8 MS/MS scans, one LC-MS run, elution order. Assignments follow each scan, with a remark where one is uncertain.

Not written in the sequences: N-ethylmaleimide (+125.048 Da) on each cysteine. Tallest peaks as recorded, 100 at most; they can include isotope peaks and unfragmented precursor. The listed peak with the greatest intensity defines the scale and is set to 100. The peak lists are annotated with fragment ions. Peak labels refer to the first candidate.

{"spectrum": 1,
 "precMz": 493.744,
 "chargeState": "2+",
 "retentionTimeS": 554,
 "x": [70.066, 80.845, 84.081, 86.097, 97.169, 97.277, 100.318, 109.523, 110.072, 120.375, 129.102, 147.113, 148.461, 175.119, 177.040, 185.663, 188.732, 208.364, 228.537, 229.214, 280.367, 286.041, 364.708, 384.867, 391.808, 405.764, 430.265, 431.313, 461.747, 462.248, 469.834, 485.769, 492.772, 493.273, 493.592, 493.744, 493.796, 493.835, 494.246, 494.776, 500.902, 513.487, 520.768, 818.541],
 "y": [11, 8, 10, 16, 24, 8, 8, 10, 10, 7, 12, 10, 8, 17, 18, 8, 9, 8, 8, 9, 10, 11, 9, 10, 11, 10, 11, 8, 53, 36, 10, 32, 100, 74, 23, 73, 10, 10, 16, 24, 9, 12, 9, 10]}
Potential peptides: none found

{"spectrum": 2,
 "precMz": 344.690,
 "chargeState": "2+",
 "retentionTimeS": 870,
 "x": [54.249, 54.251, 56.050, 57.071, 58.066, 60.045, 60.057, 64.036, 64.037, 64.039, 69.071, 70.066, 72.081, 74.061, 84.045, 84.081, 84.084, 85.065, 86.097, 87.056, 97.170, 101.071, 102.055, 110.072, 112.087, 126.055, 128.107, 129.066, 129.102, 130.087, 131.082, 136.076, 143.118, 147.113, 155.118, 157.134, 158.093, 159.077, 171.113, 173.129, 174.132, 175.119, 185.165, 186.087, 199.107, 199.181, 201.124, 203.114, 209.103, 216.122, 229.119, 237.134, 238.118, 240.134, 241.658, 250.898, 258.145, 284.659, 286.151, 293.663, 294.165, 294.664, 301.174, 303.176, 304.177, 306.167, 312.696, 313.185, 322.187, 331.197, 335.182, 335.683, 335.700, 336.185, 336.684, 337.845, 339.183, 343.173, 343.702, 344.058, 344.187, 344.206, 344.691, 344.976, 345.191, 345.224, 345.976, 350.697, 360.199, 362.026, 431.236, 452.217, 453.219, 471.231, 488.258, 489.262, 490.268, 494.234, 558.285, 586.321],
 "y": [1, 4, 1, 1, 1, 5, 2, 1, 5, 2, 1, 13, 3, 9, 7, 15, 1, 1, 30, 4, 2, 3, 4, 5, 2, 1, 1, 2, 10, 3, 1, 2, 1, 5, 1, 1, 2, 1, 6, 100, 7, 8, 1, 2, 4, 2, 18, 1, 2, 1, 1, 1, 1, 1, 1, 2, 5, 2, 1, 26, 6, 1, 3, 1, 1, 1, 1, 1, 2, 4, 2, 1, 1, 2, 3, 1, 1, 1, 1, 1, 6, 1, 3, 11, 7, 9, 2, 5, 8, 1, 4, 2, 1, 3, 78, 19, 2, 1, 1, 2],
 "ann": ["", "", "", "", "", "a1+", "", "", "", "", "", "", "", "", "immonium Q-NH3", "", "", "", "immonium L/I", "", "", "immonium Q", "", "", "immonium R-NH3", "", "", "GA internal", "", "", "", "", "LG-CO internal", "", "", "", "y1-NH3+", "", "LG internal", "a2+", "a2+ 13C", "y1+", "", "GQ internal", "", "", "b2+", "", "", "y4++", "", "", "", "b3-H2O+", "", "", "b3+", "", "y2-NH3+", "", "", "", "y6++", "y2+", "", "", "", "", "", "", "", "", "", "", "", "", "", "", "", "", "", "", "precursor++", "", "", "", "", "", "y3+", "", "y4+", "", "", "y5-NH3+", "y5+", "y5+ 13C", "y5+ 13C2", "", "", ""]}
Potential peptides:
1. SLGAGQR (80%)

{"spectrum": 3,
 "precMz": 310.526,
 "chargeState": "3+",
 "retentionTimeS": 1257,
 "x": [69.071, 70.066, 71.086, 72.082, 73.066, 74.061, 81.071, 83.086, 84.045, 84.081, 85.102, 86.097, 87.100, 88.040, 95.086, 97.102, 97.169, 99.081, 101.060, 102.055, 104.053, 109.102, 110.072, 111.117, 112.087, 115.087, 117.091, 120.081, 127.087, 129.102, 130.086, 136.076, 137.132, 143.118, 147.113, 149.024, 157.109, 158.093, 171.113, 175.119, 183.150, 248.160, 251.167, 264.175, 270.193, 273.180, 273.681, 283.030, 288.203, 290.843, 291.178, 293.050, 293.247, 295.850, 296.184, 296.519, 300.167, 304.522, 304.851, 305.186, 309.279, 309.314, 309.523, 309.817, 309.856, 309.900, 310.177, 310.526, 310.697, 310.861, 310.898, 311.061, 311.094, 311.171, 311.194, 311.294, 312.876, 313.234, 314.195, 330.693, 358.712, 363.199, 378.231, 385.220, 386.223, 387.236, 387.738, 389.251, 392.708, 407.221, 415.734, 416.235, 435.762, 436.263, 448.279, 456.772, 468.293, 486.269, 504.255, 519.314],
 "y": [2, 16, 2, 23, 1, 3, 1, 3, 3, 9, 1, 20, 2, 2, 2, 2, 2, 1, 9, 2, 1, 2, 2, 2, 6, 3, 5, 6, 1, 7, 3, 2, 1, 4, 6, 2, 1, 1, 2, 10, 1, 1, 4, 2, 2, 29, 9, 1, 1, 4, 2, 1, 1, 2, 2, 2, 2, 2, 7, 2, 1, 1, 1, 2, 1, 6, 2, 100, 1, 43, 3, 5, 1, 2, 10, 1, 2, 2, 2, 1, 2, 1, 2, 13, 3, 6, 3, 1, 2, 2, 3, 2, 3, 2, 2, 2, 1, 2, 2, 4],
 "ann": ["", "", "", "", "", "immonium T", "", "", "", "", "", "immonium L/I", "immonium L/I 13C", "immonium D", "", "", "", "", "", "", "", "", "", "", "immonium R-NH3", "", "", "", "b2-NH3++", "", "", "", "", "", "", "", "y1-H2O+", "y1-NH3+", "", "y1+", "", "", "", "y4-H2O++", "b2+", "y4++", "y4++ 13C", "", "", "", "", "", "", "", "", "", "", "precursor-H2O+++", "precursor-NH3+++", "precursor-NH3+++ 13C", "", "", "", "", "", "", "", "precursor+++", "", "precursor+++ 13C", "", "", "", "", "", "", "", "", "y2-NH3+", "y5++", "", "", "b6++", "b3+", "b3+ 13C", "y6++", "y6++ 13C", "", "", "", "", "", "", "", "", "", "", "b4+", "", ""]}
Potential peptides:
1. RIDTLRR (85%)
Molecular formula: C38H72N16O11

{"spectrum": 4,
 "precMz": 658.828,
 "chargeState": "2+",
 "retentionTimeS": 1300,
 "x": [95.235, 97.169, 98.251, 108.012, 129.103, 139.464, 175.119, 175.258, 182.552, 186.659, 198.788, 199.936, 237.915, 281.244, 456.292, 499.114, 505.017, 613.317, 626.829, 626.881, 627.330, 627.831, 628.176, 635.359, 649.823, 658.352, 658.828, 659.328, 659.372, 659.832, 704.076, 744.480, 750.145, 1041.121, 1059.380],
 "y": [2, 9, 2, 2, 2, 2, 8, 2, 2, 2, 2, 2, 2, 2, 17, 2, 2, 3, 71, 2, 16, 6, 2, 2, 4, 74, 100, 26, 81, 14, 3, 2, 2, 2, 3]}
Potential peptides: not identified

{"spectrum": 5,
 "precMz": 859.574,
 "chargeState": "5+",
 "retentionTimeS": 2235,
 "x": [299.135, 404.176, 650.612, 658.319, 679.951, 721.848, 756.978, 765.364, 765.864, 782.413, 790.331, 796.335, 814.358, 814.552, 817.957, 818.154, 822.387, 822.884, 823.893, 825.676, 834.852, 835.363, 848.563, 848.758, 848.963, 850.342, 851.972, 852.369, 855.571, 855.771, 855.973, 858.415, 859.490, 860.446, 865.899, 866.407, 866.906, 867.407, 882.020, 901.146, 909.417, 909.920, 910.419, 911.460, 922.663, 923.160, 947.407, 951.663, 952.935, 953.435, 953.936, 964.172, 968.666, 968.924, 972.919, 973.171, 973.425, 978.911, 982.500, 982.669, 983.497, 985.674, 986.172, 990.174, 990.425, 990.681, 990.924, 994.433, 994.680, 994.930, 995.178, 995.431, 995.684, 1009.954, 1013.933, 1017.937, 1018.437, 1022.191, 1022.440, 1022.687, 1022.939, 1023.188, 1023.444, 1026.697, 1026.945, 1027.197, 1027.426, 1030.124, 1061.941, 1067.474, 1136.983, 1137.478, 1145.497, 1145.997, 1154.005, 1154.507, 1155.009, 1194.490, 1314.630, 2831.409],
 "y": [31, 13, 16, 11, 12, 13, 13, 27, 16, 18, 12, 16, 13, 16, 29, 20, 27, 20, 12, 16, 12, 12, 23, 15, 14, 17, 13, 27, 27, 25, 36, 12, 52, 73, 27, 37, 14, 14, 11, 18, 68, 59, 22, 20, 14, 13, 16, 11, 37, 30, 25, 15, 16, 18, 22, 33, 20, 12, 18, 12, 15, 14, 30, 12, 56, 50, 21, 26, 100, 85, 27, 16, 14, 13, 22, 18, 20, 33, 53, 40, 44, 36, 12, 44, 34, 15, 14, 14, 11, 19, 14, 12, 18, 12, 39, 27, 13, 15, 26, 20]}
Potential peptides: unassigned

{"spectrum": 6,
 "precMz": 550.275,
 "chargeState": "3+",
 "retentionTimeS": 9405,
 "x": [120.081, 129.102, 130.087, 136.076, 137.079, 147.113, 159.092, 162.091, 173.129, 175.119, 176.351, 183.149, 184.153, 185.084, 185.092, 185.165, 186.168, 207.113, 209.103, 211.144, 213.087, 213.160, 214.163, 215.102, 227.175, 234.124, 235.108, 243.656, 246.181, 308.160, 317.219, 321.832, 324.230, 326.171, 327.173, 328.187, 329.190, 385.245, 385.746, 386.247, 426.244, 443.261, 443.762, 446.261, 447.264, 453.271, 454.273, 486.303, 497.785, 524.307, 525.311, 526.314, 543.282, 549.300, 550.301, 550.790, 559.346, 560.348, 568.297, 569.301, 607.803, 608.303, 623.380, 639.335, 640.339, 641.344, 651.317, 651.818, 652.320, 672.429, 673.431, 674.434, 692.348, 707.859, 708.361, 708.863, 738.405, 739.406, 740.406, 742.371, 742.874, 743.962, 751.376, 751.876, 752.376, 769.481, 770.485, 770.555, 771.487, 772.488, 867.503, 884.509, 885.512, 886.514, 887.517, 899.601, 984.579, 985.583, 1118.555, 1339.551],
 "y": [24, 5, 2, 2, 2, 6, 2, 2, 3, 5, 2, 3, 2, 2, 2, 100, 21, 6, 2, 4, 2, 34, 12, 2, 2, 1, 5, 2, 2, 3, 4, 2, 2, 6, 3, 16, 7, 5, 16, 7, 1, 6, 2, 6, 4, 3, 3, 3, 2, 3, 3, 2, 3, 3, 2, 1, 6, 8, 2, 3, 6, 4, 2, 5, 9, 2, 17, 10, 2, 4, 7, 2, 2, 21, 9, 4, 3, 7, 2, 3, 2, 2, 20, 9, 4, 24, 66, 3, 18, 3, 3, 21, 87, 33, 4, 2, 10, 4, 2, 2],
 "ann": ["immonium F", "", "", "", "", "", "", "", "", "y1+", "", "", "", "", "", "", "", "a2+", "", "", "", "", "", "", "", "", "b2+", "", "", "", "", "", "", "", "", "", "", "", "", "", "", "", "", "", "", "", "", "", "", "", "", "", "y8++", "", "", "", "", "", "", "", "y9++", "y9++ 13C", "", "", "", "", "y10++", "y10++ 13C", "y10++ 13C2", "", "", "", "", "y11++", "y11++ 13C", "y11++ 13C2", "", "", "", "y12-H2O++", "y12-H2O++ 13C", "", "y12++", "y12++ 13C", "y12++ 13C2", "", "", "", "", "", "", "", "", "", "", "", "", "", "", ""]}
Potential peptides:
1. FSLSECGIENLRR (95%)
Molecular formula: C70H113N21O23S
Source protein: Restin homolog (CLIP-190, Q9VJE5)
Species: Drosophila melanogaster
Looks chimeric with: LVDPLLEAVK (2+, m/z 548.83): y1+ 147.113 | b2+ 213.160 | y2+ 246.181 | y3+ 317.219 | b3+ 328.187 | y4+ 446.261 | y5+ 559.346 | y6+ 672.429 | y7+ 769.481 | y8+ 884.509

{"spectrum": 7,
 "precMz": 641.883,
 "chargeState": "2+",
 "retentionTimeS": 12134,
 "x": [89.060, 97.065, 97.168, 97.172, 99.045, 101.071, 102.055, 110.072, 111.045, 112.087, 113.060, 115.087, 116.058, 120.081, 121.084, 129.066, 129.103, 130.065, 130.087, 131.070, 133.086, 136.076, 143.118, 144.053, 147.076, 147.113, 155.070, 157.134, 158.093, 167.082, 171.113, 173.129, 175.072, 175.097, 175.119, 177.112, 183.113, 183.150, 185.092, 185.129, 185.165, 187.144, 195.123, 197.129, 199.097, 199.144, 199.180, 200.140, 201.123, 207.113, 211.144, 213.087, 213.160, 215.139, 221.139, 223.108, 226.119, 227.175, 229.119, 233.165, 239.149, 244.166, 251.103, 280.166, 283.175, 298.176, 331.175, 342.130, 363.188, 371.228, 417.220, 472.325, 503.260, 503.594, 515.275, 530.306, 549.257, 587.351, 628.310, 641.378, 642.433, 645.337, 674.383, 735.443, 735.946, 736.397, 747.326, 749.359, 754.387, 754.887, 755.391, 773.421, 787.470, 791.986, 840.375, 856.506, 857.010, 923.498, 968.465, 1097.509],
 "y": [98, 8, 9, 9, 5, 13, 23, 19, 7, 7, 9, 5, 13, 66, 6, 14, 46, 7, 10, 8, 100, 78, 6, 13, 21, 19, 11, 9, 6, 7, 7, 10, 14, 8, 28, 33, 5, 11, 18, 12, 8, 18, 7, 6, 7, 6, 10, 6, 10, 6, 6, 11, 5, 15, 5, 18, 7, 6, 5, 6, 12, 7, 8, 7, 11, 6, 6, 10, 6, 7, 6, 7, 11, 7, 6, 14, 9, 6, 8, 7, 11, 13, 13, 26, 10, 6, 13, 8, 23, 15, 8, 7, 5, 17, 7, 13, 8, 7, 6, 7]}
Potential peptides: none found

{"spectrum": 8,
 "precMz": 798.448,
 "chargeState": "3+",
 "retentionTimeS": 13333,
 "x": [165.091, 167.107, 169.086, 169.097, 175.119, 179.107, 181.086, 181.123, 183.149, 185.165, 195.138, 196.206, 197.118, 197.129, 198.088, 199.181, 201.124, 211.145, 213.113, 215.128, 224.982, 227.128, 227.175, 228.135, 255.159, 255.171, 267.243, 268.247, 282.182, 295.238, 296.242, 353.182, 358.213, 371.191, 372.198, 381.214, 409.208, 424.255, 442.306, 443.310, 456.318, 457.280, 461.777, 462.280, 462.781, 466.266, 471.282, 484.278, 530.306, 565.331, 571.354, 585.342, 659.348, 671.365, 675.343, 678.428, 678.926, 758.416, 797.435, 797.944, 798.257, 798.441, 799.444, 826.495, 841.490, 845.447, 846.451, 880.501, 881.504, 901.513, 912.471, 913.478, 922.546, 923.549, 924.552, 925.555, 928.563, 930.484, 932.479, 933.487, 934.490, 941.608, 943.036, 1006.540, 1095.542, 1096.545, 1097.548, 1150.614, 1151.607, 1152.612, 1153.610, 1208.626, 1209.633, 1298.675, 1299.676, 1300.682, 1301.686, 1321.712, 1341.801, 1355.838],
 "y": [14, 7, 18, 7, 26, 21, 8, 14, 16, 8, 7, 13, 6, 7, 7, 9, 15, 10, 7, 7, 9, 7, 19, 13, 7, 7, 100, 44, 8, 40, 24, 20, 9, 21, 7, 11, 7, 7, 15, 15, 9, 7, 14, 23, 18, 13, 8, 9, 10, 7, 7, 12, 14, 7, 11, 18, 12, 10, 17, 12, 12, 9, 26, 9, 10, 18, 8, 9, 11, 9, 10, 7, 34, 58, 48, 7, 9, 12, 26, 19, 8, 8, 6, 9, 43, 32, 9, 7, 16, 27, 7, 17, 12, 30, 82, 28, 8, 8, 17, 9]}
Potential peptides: unidentified

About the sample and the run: Species sampled: Drosophila melanogaster. Protease for the digest: trypsin. Run on Q Exactive Plus, fragmented with HCD.